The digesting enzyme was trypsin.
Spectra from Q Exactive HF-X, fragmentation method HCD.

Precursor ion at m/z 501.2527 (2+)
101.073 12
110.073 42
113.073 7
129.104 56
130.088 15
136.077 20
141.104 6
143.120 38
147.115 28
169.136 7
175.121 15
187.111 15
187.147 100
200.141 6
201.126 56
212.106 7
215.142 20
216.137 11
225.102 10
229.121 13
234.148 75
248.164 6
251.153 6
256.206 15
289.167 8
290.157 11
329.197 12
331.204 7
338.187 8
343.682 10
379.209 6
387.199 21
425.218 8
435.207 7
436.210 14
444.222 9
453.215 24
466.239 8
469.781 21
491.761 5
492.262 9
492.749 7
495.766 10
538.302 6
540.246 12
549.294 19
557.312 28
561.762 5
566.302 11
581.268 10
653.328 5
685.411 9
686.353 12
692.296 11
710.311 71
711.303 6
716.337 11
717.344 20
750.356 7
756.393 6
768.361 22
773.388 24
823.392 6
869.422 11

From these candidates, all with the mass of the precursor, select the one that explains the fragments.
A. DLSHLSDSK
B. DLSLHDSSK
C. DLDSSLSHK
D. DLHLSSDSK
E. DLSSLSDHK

Final answer: A, DLSHLSDSK.

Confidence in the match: probable
Matched peaks: 110.073: immonium H; 129.104: y1-H2O; 130.088: y1-NH3; 147.115: y1; 201.126: a2; 216.137: y2-H2O; 229.121: b2; 234.148: y2; 338.187: internal-LSH; 343.682: y6 2+; 387.199: y7 2+; 425.218: a4; 435.207: b4-H2O; 436.210: y4; 453.215: b4; 538.302: a5; 549.294: y5; 566.302: b5; 653.328: b6; 686.353: y6; 750.356: b7-H2O; 768.361: b7; 773.388: y7